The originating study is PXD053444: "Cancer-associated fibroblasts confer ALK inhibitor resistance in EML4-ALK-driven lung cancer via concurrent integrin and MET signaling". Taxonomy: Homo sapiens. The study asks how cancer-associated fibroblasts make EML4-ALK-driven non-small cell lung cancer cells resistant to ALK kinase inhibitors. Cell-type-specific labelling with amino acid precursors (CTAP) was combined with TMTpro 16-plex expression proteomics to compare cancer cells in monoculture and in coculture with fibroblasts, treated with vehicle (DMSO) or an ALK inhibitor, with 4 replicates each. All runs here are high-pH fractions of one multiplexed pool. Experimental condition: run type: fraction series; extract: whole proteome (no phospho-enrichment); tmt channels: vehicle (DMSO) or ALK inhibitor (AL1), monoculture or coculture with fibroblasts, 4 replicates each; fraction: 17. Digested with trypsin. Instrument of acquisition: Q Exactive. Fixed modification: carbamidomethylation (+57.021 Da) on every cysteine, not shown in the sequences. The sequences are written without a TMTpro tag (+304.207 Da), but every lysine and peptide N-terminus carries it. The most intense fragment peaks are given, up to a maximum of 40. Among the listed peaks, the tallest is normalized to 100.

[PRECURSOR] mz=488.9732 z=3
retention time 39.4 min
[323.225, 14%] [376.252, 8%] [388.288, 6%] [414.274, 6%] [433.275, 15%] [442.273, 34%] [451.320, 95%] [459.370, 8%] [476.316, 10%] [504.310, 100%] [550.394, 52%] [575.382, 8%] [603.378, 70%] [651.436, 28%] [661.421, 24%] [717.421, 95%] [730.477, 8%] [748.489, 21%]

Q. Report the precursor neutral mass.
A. 1463.898 Da [(m/z − 1.00728) × 3].

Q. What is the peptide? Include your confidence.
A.
1. AGAVNPTVK - 0.99

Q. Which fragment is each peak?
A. b1+ at 376.25 | b2+ at 433.28 | y1+ at 451.32 | a3+ at 476.32 | b3+ at 504.31 | a4+ at 575.38 | b4+ at 603.38 | y3+ at 651.44 | b5+ at 717.42 | y4-H2O+ at 730.48 | y4+ at 748.49

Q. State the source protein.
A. Dipeptidyl peptidase 4 (DPP4, P27487), residues 259 to 267.

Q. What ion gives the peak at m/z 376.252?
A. The ion b1+ gives the peak at m/z 376.252; it corresponds to the first residue (A), charge 1+.

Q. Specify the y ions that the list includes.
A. y1, y3 and y4.